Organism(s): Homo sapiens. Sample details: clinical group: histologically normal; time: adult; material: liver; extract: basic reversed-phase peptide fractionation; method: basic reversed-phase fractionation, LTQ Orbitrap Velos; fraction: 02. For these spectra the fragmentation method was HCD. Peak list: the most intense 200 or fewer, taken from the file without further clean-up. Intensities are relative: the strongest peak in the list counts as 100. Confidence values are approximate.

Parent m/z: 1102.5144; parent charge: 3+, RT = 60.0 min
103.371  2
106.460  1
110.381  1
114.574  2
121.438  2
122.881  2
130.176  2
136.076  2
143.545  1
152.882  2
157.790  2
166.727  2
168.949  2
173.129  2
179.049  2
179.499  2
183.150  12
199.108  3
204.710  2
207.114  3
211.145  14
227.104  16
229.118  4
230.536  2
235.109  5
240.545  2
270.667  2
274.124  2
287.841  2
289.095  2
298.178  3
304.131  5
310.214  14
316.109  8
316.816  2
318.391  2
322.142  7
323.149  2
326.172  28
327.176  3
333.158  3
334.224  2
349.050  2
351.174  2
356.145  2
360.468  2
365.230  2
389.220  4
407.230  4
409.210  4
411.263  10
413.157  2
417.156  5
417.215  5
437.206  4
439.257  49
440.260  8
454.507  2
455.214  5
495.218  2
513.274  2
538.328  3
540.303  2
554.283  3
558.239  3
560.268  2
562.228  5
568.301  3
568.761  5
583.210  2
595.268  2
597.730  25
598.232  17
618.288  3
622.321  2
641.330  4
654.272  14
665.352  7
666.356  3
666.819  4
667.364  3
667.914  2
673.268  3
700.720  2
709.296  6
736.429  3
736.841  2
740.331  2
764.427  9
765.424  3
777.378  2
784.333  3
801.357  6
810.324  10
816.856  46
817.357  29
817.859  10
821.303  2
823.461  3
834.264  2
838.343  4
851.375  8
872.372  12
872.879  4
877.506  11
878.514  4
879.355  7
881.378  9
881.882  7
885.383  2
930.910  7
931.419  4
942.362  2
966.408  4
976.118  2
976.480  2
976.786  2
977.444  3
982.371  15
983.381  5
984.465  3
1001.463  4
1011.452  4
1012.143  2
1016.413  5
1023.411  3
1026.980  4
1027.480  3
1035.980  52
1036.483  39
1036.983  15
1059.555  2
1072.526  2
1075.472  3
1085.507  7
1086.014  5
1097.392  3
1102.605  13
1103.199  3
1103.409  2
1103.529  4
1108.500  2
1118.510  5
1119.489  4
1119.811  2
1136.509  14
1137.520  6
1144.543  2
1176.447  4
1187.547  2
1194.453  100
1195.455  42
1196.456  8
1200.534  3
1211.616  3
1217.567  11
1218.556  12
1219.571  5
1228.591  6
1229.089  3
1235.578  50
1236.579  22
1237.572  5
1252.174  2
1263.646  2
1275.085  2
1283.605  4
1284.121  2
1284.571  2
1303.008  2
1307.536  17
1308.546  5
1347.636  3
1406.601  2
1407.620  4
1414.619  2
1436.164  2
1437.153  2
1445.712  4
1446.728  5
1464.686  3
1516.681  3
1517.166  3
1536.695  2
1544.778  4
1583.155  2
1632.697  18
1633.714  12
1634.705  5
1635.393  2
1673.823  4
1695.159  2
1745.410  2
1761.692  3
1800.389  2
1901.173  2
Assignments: y1 +C(cam) (179.05), y2 +H (316.11), y4 +LE (558.24), y5 +D (673.27), y6 +H (810.32), y8 +GD (982.37), y9 +D (1097.39), y10 +P (1194.45), y10^2+ (597.73), y11 +I (1307.54), y11^2+ (654.27), y12 +V (1406.60), y14 +PE (1632.70), y14^2+ (816.86), y15^2+ +E (881.38), y16^2+ +V (930.91), y18^2+ +PI (1035.98), y19^2+ +V (1085.51), y25^2+ (1436.16), b2 +YA (235.11), b3 +S (322.14), b7 (851.38), b8 +N(deam) (966.41), b10 +GL (1136.51), b11 +V (1235.58), b13 +PI (1445.71), b14 +V (1544.78), b15 +E (1673.82), y10-18 (1176.45), y15-18^2+ (872.37), y18-18^2+ (1026.98), y23-17^2+ (1283.61), y24-17^2+ (1347.64), b3-18 (304.13), b4-18 (417.22), b10-17 (1119.49), b11-18 (1217.57), b11-17 (1218.56), a2 (207.11), internal-PI-28 (183.15), internal-EP-28 (199.11), internal-PI (211.15), internal-EP (227.10), internal-VE (229.12), internal-IC(cam) (274.12), internal-C(cam)Q (289.10), internal-LVP (310.21), internal-VEP (326.17), internal-EPE (356.15), internal-C(cam)QQ (417.16), internal-PIVE (439.26), internal-VEPE (455.21), internal-HDLE (495.22), internal-PIVEPE (665.35), imm Y (136.08), internal-VEP isotope (327.18), internal-PIVE isotope (440.26), y10^2+ isotope (598.23), internal-PIVEPE isotope (666.36), y14^2+ isotope (817.36), y14^2+ 2nd isotope (817.86), y15-18^2+ isotope (872.88), y15^2+ isotope (881.88), y16^2+ isotope (931.42), y8 isotope (983.38), y18-18^2+ isotope (1027.48), y18^2+ isotope (1036.48), y18^2+ 2nd isotope (1036.98), y19^2+ isotope (1086.01), b10 isotope (1137.52), y10 isotope (1195.46), y10 2nd isotope (1196.46), b11 isotope (1236.58), b11 2nd isotope (1237.57), y11 isotope (1308.55), b13 isotope (1446.73), y14 isotope (1633.71), y14 2nd isotope (1634.71)
Possible identities:
#1 YASIC(cam)QQN(deam)GLVPIVEPEVIPDGDHDLEHC(cam) | 98%
Elemental formula: C142H217N37O50S2; Theoretical neutral mass: 3304.5016 Da; Share of listed intensity explained: 74%; Cleavages seen: 20 of 28; Source protein: Fructose-bisphosphate aldolase B (ALDOB, P05062); Location: 174-202; Organism: Homo sapiens; Measured neutral mass: 3304.521 Da